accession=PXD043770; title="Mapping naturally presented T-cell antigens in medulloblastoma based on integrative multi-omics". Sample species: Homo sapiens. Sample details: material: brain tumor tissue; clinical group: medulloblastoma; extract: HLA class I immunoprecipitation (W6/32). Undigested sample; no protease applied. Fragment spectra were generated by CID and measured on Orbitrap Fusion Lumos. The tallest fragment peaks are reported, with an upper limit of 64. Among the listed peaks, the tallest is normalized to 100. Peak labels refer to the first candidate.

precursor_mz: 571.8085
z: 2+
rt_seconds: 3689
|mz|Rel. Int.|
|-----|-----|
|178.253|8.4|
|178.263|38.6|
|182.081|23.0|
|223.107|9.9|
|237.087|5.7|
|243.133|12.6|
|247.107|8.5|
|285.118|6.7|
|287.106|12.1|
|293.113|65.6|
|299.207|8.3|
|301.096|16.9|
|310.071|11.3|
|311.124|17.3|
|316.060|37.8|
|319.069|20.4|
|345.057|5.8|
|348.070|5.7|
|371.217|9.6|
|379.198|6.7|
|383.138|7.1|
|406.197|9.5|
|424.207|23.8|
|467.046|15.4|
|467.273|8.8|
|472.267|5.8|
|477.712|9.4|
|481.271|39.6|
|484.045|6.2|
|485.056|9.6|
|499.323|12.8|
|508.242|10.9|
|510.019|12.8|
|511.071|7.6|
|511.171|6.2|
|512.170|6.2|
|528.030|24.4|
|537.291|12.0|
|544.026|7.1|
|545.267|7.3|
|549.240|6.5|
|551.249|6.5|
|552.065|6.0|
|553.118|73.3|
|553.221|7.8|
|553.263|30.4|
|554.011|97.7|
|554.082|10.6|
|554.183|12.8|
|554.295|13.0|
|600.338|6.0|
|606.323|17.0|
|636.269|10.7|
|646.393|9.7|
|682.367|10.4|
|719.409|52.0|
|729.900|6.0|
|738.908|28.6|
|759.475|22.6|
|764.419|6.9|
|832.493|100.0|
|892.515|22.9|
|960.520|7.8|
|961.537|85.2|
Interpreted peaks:
y1	182.081
a2	223.107
int(LE)	243.133
y2-H2O	293.113
y2	311.124
b3	379.198
y3-H2O	406.197
y3	424.207
b8-H2O++	472.267
b8++	481.271
y4	537.291
b5	606.323
b6	719.409
y6	764.419
b7	832.493
y7	892.515
b8	961.537
Peptide call: SYKNLLLEY, 99%
PTMs: none; Theoretical neutral mass: 1141.6019 Da; Precursor error: +0.5 ppm; Cleavages seen: 6 of 8; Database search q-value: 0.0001; Protein: GRIP and coiled-coil domain-containing protein 2 (GCC2, Q8IWJ2); Position in protein: 1018-1026; Residues whose order the peaks leave open: S1-Y2, N4-L5